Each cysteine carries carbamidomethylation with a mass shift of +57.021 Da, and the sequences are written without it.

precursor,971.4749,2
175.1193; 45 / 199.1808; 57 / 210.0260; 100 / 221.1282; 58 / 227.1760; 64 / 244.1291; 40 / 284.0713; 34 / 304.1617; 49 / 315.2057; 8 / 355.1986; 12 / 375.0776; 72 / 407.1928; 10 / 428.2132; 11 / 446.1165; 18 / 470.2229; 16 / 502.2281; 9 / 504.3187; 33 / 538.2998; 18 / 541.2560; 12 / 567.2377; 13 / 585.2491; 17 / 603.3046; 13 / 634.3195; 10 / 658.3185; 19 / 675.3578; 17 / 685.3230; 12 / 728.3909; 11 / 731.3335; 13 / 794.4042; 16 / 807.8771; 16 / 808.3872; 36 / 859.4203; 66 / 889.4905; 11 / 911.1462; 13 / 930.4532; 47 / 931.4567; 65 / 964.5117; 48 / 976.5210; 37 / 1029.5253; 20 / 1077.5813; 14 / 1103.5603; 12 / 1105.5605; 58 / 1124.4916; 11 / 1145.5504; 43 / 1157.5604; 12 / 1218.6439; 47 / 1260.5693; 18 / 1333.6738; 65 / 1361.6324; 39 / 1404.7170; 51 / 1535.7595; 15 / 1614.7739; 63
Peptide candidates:
  SGVYMADLESTLHYSLR (secure)
Modifications: none; Monoisotopic mass: 1940.9302 Da; Explained intensity: 26%; Bonds covered: 11 of 16; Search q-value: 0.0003; Observed mass: 1940.935 Da
Labelled peaks: y1 (175.1193), b3 (244.1291), b4 (407.1928), y4 (538.2998), y5 (675.3578), y7 (889.4905), y8 (976.5210), y9 (1105.5605), y10 (1218.6439), y11 (1333.6738), y12 (1404.7170), y13 (1535.7595)

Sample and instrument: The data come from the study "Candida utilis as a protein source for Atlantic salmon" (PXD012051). Derived from Salmo salar. The sample: material: blood plasma. Peptides were generated by digestion with trypsin. The mass spectrometer was Q Exactive.